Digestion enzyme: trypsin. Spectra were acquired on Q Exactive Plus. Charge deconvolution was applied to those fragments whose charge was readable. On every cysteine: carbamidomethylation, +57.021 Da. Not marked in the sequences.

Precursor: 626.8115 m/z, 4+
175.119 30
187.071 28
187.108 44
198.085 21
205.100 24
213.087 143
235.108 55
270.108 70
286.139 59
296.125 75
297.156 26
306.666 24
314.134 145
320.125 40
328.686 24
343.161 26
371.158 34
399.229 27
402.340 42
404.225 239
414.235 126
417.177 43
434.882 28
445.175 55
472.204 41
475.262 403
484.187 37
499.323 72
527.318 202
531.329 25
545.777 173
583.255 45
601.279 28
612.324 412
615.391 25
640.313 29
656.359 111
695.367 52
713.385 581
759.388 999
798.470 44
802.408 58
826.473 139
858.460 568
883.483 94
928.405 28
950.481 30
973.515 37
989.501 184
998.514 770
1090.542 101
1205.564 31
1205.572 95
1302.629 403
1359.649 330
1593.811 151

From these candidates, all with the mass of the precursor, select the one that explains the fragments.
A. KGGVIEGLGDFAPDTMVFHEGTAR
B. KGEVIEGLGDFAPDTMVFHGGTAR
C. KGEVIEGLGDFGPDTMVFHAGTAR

Candidate C, KGEVIEGLGDFGPDTMVFHAGTAR.

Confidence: 0.99
Interpreted peaks:
- 175.119: y1
- 187.071: internal GE
- 213.087: internal PD
- 270.108: internal GPD
- 286.139: internal GEV
- 296.125: internal PDT-H2O
- 297.156: b3-H2O
- 306.666: y6(2+)
- 314.134: internal PDT
- 320.125: internal GDF
- 328.686: b6(2+)
- 343.161: internal GLGD
- 371.158: internal GPDT
- 404.225: y4
- 414.235: b4
- 417.177: internal DFGP
- 434.882: y12(3+)
- 445.175: internal PDTM
- 475.262: y5
- 499.323: a5
- 527.318: b5
- 545.777: y10(2+)
- 612.324: y6
- 656.359: b6
- 695.367: b7-H2O
- 713.385: b7
- 759.388: y7
- 798.470: a8
- 826.473: b8
- 858.460: y8
- 883.483: b9
- 989.501: y9
- 998.514: b10
- 1090.542: y10
- 1205.572: y11
- 1302.629: y12
- 1359.649: y13